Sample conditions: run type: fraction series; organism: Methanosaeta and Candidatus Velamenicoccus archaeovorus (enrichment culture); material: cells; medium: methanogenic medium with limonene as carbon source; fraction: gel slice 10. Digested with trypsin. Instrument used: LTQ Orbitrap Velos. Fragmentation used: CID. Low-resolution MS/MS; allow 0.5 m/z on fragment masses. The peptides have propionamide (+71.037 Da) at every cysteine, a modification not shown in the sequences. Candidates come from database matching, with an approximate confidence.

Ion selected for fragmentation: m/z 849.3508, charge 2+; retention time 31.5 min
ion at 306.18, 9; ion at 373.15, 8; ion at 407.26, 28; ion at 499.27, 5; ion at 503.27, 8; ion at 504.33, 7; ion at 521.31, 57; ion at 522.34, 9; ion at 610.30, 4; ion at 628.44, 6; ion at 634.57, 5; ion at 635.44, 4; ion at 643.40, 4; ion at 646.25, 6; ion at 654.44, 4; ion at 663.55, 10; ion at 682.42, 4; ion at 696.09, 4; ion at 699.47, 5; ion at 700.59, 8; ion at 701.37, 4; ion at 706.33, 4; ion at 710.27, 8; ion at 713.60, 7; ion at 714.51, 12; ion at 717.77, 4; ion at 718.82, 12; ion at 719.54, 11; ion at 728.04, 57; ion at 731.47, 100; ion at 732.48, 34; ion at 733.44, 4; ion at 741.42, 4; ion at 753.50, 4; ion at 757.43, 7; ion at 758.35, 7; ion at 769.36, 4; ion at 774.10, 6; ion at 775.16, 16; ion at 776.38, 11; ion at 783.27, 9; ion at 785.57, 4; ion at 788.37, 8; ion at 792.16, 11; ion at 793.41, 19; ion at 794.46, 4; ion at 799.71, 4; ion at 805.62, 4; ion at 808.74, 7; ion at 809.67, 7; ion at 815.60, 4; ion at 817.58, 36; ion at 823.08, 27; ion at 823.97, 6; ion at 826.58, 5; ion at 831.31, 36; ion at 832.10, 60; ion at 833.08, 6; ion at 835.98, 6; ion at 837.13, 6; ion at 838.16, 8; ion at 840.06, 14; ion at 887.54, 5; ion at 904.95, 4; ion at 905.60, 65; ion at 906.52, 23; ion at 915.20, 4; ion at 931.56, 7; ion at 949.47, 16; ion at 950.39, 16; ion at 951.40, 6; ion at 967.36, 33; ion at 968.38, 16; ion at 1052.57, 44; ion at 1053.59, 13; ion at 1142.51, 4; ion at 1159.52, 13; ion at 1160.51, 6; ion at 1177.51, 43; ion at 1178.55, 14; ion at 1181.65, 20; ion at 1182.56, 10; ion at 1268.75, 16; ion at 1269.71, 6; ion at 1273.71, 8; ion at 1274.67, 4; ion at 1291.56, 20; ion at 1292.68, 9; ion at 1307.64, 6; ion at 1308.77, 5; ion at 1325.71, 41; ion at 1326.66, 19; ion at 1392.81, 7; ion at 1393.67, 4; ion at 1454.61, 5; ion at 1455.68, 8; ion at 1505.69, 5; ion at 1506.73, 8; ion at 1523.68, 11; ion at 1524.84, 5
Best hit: DQEGSEM[+15.9949]CPINTMR
ID confidence: almost certain, 99%
Close rivals: none found
Modifications: oxidation on M7; Calculated mass: 1696.6855 Da; Share of listed intensity explained: 65%; Bond coverage: 12 of 13; Stretches of unproven order: P9-I10
Fragment ions: 306.18 -> y2; 373.15 -> b3; 407.26 -> y3; 499.27 -> b5-H2O; 503.27 -> y4-H2O; 521.31 -> y4; 522.34 -> y4 isotope; 628.44 -> b6-H2O; 646.25 -> b6; 663.55 -> y11²⁺; 714.51 -> y6-NH3; 728.04 -> y12²⁺; 731.47 -> y6; 732.48 -> y6 isotope; 792.16 -> y13²⁺; 793.41 -> b7; 794.46 -> b7 isotope; 887.54 -> y7-H2O; 905.60 -> y7; 906.52 -> y7 isotope; 949.47 -> b8-H2O; 950.39 -> b8-NH3; 951.40 -> b8-NH3 isotope; 967.36 -> b8; 968.38 -> b8 isotope; 1052.57 -> y8; 1053.59 -> y8 isotope; 1159.52 -> b10-H2O; 1177.51 -> b10; 1178.55 -> b10 isotope; 1181.65 -> y9; 1182.56 -> y9 isotope; 1268.75 -> y10; 1269.71 -> y10 isotope; 1273.71 -> b11-H2O; 1291.56 -> b11; 1292.68 -> b11 isotope; 1307.64 -> y11-H2O; 1308.77 -> y11-H2O isotope; 1325.71 -> y11; 1326.66 -> y11 isotope; 1454.61 -> y12; 1505.69 -> b13-H2O; 1506.73 -> b13-NH3; 1523.68 -> b13; 1524.84 -> b13 isotope